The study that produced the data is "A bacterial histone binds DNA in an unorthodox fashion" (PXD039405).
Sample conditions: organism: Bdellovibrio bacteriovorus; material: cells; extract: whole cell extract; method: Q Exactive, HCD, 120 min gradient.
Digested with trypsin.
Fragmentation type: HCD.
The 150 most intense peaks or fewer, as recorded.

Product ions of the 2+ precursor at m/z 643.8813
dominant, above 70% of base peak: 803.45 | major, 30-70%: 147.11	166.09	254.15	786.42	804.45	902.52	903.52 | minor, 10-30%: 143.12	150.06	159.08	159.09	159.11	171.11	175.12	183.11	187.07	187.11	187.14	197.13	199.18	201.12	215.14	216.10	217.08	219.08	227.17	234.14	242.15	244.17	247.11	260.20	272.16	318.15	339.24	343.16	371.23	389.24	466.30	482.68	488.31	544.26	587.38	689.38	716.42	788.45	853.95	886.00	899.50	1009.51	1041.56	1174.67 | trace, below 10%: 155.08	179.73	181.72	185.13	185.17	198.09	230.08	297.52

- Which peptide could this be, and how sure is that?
  IGTLVSEVVEIK
Reliability: 99%

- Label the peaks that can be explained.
  147.11 (y(1)), 260.20 (y(2)), 389.24 (y(3)), 488.31 (y(4)), 587.38 (y(5)), 716.42 (y(6)), 803.45 (y(7)), 902.52 (y(8)), 171.11 (b(2)), 272.16 (b(3)), 371.23 (y(3)-18), 786.42 (y(7)-17), 254.15 (b(3)-18), 466.30 (b(5)-18), 143.12 (a(2)), 244.17 (a(3)), 159.08 (internal-GT), 159.11 (internal-VS-28), 187.11 (internal-VS), 187.14 (internal-TL-28), 197.13 (internal-TL-18), 215.14 (internal-TL), 217.08 (internal-SE), 804.45 (y(7) 13C), 903.52 (y(8) 13C)

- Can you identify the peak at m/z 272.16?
  m/z 272.16 is b(3): the first 3 residues (IGT), charge 1+.

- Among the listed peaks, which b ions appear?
  b2 and b3.

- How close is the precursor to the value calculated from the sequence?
  Theoretical m/z 643.8819; mass error -1.0 ppm.

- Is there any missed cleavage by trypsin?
  There are none.